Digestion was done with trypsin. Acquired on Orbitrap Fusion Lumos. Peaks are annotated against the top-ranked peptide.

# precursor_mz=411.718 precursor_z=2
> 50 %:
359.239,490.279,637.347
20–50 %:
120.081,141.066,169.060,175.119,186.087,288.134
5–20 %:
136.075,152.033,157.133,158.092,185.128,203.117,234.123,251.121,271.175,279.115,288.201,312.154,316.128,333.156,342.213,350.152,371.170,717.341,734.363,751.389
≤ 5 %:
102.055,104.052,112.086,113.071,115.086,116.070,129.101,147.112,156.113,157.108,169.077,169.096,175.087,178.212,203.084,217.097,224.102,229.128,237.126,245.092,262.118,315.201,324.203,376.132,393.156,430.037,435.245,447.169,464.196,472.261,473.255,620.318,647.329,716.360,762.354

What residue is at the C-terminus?
R = arginine.

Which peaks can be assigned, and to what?
175.119 is y1 +R | 288.201 is y2 +I | 359.239 is y3 +A | 490.279 is y4 +M | 637.347 is y5 +F | 751.389 is y6 +N | 186.087 is b2 +AN | 333.156 is b3 +F | 464.196 is b4 +M | 157.108 is y1-H2O | 271.175 is y2-NH3 | 342.213 is y3-NH3 | 473.255 is y4-NH3 | 620.318 is y5-NH3 | 734.363 is y6-NH3 | 169.060 is b2-NH3 | 316.128 is b3-NH3 | 447.169 is b4-NH3 | 158.092 is a2 | 157.133 is int AI-CO | 175.087 is int MA-CO | 185.128 is int AI | 203.084 is int MA | 234.123 is int NF-CO | 251.121 is int FM-CO | 262.118 is int NF | 279.115 is int FM | 350.152 is int FMA | 393.156 is int NFM | 104.052 is Imm-M | 112.086 is Imm-R-NH3 | 120.081 is Imm-F

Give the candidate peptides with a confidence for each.
ANFMAIR (confidence 0.99)

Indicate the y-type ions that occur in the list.
y1, y2, y3, y4, y5 and y6.